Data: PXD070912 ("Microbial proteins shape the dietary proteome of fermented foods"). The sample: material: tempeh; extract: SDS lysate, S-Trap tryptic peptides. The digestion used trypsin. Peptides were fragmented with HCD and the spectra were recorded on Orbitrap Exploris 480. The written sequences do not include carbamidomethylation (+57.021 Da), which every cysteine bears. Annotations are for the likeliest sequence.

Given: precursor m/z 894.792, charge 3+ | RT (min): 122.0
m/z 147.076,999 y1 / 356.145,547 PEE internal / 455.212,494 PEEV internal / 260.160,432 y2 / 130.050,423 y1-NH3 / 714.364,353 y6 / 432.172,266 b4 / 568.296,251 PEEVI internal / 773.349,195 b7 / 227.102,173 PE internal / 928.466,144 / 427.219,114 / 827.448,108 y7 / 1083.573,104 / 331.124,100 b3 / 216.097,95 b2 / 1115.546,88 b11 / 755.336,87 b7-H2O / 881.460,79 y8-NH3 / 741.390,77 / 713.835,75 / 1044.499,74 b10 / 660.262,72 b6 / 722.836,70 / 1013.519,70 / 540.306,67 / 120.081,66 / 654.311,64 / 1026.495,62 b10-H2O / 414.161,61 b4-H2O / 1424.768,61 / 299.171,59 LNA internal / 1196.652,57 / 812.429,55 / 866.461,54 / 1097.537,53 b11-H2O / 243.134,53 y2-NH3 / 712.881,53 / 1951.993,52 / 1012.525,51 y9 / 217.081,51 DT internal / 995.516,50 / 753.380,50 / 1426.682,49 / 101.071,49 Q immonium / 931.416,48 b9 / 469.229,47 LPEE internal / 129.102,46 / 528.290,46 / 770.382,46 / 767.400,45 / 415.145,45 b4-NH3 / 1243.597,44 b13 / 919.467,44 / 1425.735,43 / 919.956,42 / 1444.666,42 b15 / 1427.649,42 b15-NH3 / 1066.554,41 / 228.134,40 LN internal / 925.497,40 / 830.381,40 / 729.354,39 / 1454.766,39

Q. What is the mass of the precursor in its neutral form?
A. 2681.354 Da, i.e. (m/z − 1.00728) × 3.

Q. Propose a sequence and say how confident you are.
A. TNDTPMIGTLAGANSLLNALPEEVIQ [99%]